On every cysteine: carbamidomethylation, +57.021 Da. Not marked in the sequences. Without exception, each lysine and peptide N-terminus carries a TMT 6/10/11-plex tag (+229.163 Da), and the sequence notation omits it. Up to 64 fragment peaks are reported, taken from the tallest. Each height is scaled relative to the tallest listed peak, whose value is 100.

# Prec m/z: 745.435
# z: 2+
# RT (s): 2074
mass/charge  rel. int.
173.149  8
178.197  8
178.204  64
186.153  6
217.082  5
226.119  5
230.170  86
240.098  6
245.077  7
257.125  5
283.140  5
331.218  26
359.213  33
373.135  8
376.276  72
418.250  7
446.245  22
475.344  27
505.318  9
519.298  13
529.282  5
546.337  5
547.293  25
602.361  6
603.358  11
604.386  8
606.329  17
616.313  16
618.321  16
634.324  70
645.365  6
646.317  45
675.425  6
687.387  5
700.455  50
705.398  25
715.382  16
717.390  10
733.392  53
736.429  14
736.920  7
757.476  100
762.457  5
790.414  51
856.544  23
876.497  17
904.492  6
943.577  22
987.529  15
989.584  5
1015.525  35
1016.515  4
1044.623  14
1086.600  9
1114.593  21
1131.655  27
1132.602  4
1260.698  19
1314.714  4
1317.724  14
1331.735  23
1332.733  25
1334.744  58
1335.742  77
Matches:
  ESTSVGPQVK (very strong, 99%)
Modified residues: only the fixed ones | Molecular formula: C59[13C]8H114N14[15N]2O21 | Share of listed intensity explained: 64% | Taxon: Mus musculus | Neutral mass: 1488.855 Da
Peaks accounted for: 226.12 (internal-PQ) | 230.17 (tag ion) | 283.14 (internal-GPQ) | 331.22 (a1) | 359.21 (b1) | 376.28 (y1) | 418.25 (a2) | 446.25 (b2) | 475.34 (y2) | 519.30 (a3) | 529.28 (b3-H2O) | 547.29 (b3) | 606.33 (a4) | 616.31 (b4-H2O) | 634.32 (b4) | 700.46 (y4) | 705.40 (a5) | 715.38 (b5-H2O) | 733.39 (b5) | 736.43 (prec-H2O^2) | 736.92 (prec-NH3^2) | 757.48 (y5) | 790.41 (b6) | 856.54 (y6) | 943.58 (y7) | 987.53 (a8) | 1015.53 (b8) | 1044.62 (y8) | 1086.60 (a9) | 1114.59 (b9) | 1131.66 (y9)

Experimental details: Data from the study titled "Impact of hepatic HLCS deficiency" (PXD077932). The biological source of the sample is Mus musculus. Recorded for this sample: run type: fraction series; material: liver; genotype: Hlcs floxed; time: 24 h fasted; tmt mix: eGFP-injected control and iCre-injected Hlcs liver knockout; fraction: 15. Digestion enzyme: trypsin. Setup: Orbitrap Fusion Lumos, HCD.